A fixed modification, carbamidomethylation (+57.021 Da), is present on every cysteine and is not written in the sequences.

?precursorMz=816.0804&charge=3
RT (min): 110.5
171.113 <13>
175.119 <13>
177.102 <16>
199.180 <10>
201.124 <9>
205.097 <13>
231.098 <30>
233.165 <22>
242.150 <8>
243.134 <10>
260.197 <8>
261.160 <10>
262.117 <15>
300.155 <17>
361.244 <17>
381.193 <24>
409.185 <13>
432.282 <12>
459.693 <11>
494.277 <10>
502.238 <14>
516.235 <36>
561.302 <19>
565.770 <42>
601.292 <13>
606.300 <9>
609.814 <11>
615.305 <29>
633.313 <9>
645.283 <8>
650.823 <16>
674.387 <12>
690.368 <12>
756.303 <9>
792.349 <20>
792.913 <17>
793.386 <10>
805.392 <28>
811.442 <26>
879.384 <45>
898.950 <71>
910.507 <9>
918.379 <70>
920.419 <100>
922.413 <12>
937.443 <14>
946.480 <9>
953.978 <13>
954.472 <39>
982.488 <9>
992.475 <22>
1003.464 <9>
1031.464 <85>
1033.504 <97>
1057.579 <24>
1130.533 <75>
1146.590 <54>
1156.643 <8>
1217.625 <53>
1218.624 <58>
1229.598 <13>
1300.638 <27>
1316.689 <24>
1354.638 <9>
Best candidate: KQDSADTGDIVVALIDDEEATLK
Confidence: almost certain
Also possible: none found
Molecular formula: C103H172N26O42
Calculated monoisotopic mass: 2445.2122 Da
Precursor error: +2.9 ppm
Share of listed intensity explained: 58%
Backbone bonds with an ion: 13 of 22
Source protein: LexA repressor (lexA, A0ABX6ENY9)
Location: 173-195
Neutral mass: 2445.219 Da
Order not shown by the fragments: K1-D6, T7-D9, L22-K23
Assigned peaks: int(VA) at 171.113; y2 at 260.197; y3 at 361.244; y4 at 432.282; b9 2+ at 459.693; b10 2+ at 516.235; b11 2+ at 565.770; b12-H2O 2+ at 606.300; b12 2+ at 615.305; b6 at 645.283; b13 2+ at 650.823; y6 at 690.368; y7 at 805.392; b9 at 918.379; y8 at 920.419; a10 at 1003.464; b10 at 1031.464; y9 at 1033.504; b11 at 1130.533; y10 at 1146.590; y11 at 1217.625; y11 isotope at 1218.624; b12 at 1229.598; b13 at 1300.638; y12 at 1316.689

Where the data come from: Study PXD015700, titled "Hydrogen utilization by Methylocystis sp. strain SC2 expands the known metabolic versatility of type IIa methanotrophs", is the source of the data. Species: Methylocystis hydrogenophila. The study tests whether the type IIa methanotroph Methylocystis sp. strain SC2 can use hydrogen together with methane to raise biomass and protein yield. Cultures were grown at different CH4/O2 ratios with or without added H2, and their proteomes were compared by label-free proteomics. The proteins had been digested by trypsin. The spectra were recorded on Q Exactive.